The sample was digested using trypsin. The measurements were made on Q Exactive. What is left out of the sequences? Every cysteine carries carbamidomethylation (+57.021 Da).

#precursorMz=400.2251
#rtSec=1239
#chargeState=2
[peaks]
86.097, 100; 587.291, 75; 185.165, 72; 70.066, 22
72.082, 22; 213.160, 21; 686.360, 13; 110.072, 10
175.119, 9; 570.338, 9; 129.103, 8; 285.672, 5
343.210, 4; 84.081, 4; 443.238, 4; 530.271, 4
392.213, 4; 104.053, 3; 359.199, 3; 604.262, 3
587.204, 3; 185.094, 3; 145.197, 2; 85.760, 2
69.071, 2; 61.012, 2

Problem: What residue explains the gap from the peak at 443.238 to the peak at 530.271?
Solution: The difference is 87.033, which corresponds to serine (S), residue mass 87.032.

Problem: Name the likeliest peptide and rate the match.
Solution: IVGSGPGGR, 0.99

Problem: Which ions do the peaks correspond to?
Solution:
70.066: immonium P
72.082: immonium V
86.097: immonium L/I
175.119: y_1
185.165: a_2
213.160: b_2
443.238: y_5
530.271: y_6
587.291: y_7
686.360: y_8